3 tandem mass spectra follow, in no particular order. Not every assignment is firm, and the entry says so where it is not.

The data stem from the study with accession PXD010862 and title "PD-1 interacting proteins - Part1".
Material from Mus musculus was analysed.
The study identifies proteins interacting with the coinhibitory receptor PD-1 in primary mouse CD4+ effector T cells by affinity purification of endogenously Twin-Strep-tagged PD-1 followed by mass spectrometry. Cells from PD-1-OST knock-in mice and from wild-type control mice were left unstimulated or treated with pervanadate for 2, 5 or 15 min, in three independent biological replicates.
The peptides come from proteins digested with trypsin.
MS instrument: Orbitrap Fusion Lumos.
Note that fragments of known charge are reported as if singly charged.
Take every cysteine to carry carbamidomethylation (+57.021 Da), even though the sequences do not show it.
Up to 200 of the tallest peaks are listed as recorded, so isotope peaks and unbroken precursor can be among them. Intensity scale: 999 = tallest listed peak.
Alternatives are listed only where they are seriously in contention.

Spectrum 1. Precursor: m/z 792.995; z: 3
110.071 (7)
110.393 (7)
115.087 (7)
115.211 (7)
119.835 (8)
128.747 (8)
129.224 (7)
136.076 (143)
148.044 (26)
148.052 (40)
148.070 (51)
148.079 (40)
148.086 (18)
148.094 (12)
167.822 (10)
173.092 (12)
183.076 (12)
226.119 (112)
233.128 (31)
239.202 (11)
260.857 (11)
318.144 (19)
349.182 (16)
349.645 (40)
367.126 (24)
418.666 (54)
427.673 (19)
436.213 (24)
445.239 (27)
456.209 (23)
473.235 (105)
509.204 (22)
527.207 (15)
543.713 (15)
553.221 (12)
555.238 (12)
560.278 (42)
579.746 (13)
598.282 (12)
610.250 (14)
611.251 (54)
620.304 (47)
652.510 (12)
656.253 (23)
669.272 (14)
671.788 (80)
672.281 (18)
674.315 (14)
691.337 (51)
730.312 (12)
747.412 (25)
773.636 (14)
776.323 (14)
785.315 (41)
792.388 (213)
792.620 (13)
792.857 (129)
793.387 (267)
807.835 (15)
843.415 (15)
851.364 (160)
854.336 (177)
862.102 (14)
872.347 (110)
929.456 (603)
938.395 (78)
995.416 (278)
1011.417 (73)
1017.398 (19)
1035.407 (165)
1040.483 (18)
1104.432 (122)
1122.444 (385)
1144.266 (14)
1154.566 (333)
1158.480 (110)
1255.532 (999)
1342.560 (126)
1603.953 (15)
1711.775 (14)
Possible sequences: {"HGSGSGQSSSYSPYGSGS(fo)GWSSSR": "80%", "something unlisted": "20%"}
Annotated peaks: 110.071: imm H; 136.076: imm Y; 318.144: int PYG; 349.182: y3; 349.645: b8^2+; 427.673: b10-H2O^2+; 436.213: y4; 509.204: b11-H2O^2+; 579.746: y11^2+; 610.250: b13^2+; 611.251: b7; 671.788: y13^2+; 776.323: y7-H2O; 785.315: b9; 851.364: y8; 854.336: b10-H2O; 872.347: b10; 938.395: y9; 995.416: y10; 1017.398: b11-H2O; 1035.407: b11; 1104.432: b12-H2O; 1122.444: b12; 1158.480: y11; 1255.532: y12; 1342.560: y13

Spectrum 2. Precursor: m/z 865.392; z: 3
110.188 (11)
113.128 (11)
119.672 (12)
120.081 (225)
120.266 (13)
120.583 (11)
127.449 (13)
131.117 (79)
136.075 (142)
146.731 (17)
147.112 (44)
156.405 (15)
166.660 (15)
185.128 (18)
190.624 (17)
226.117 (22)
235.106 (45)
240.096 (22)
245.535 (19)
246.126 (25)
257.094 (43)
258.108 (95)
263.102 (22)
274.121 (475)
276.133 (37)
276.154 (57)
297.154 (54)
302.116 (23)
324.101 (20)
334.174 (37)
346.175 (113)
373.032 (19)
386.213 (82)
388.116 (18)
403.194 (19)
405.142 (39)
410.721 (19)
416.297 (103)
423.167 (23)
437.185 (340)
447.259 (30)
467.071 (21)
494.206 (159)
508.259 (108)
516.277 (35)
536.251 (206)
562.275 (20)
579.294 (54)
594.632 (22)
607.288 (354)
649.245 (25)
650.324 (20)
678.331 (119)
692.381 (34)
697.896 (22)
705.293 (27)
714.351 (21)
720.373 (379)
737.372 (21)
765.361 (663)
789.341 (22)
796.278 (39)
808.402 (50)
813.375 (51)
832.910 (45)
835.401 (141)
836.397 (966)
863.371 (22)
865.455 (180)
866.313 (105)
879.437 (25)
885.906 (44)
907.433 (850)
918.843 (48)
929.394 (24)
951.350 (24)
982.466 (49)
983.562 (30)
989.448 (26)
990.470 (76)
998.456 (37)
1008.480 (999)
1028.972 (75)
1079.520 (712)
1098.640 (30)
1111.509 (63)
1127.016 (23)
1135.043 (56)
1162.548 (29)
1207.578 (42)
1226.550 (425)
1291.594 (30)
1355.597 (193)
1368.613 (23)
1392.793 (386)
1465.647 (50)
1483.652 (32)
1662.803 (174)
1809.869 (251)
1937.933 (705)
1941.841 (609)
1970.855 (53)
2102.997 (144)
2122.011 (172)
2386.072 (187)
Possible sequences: {"LCYVALDFEQEM(ox)ATAASSSS(fo)LEK": "30%", "LCYVALDFEQEM(ox)ATAASS(fo)SSLEK": "25%", "LCYVALDFEQEM(ox)ATAASSS(fo)SLEK": "25%", "something unlisted": "20%"}
Positional isomers that this scan does not fully resolve.
Annotated peaks for the leading candidate: 120.081: imm F; 136.075: imm Y; 147.112: y1; 185.128: int AL; 235.106: int DF-CO; 240.096: int EQ-H2O; 246.126: a2; 258.108: int EQ; 263.102: int DF; 274.121: b2; 276.154: y2; 324.101: int CY; 334.174: int YVA; 405.142: int QEM(ox); 423.167: int CYV; 437.185: b3; 447.259: int YVAL; 494.206: int CYVA; 508.259: a4; 536.251: b4; 579.294: a5; 607.288: b5; 678.331: y6; 692.381: a6; 720.373: b6; 765.361: y7; 835.401: b7; 836.397: y8; 907.433: y9; 929.394: y17-NH3^2+; 982.466: b8; 990.470: y10-H2O; 1008.480: y10; 1079.520: y11; 1111.509: b9; 1162.548: y12-CH4SO; 1226.550: y12; 1291.594: y13-CH4SO; 1355.597: y13; 1368.613: b11; 1465.647: y14-H2O; 1483.652: y14; 1970.855: y18-NH3

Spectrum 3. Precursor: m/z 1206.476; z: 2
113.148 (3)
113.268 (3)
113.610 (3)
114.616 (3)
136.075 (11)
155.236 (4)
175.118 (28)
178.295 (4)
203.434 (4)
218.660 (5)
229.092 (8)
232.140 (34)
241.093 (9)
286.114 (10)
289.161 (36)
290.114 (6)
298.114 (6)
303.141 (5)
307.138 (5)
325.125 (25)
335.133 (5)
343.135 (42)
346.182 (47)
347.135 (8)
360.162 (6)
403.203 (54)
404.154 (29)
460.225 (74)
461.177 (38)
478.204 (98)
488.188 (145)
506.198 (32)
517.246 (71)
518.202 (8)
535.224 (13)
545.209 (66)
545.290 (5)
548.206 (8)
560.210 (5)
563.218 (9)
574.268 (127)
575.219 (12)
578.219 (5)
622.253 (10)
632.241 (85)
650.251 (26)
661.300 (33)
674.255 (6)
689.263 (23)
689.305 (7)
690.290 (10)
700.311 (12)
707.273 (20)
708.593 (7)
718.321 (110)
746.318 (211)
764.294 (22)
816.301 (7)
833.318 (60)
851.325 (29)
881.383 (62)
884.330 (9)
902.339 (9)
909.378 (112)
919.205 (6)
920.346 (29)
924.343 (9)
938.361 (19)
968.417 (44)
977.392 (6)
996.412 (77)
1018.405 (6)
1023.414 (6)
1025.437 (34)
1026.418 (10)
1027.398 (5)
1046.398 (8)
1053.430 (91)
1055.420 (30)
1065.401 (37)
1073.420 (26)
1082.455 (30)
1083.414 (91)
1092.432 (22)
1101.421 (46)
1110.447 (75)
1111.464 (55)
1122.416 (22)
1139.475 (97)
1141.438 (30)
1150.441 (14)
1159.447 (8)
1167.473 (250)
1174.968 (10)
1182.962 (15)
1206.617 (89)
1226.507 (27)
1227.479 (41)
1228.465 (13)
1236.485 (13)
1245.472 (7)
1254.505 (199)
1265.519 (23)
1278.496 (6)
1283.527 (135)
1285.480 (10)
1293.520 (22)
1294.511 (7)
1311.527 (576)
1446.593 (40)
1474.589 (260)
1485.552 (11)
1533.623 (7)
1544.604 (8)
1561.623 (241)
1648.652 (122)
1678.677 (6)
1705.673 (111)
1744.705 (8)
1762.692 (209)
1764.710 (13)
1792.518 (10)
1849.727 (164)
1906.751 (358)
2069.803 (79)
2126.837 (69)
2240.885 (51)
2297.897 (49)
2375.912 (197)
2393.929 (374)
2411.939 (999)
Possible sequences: {"GGGGGGYGSGGSSYGSGGGS(fo)YGSGGGGGGGR": "75%", "something unlisted": "25%"}
Annotated peaks: 136.075: imm Y; 175.118: y1; 229.092: b4; 232.140: y2; 286.114: b5; 289.161: y3; 325.125: b6-H2O; 335.133: int GGGY; 343.135: b6; 346.182: y4; 403.203: y5; 460.225: y6; 478.204: a7; 488.188: b7-H2O; 506.198: b7; 517.246: y7; 535.224: a8; 545.209: b8-H2O; 563.218: b8; 574.268: y8; 622.253: a9; 632.241: b9-H2O; 650.251: b9; 661.300: y9; 689.263: b10-H2O; 700.311: y10-H2O; 707.273: b10; 718.321: y10; 764.294: b11; 833.318: b12-H2O; 851.325: b12; 881.383: y11; 920.346: b13-H2O; 938.361: b13; 996.412: y12; 1053.430: y13; 1073.420: a14; 1083.414: b14-H2O; 1092.432: y27^2+; 1101.421: b14; 1110.447: y14; 1150.441: y15-NH3; 1167.473: y15; 1236.485: y16-H2O; 1245.472: b16; 1254.505: y16; 1293.520: y17-H2O; 1311.527: y17; 1474.589: y18; 1544.604: y19-NH3; 1561.623: y19; 1648.652: y20; 1705.673: y21; 1762.692: y22; 1849.727: y23; 1906.751: y24; 2069.803: y25; 2126.837: y26; 2240.885: y28; 2297.897: y29; 2411.939: prec